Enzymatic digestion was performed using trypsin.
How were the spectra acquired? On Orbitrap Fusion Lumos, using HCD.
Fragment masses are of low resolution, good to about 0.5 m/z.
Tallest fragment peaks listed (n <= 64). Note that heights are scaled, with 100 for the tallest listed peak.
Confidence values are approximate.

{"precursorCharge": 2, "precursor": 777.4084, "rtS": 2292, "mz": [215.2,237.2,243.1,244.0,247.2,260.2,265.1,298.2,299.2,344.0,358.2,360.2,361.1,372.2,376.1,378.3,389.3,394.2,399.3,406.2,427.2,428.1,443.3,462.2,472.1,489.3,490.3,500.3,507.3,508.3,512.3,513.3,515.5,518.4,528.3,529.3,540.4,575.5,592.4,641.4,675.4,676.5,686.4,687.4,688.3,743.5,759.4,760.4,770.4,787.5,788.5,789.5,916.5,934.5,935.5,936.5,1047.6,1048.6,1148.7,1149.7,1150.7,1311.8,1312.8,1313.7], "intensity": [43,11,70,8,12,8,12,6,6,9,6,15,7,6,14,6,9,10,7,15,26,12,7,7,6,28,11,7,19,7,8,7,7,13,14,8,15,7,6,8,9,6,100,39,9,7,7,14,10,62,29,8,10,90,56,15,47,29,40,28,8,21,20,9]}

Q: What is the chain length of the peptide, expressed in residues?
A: It has 13 residues.

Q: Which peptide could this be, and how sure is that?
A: LEYTLFTPAEEIK [99%]

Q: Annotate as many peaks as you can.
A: 215.2 a2, 243.1 b2, 260.2 y2, 344.0 y6²⁺, 372.2 y3-NH3, 378.3 a3, 389.3 y3, 394.2 y7²⁺, 406.2 b3, 489.3 b4-H2O, 490.3 b4-H2O iso1, 500.3 y4-H2O, 507.3 b4, 508.3 b4 iso1, 515.5 y9-H2O²⁺, 518.4 y4, 592.4 a5, 686.4 y6, 687.4 y6 iso1, 770.4 y7-NH3, 787.5 y7, 788.5 y7 iso1, 916.5 y8-H2O, 934.5 y8, 935.5 y8 iso1, 1047.6 y9, 1048.6 y9 iso1, 1148.7 y10, 1149.7 y10 iso1, 1311.8 y11, 1312.8 y11 iso1

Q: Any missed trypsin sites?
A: No, none.

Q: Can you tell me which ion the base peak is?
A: m/z 686.4 is identified as y6, representing the last 6 residues (PAEEIK), charge 1+.

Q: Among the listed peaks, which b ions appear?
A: b2, b3 and b4.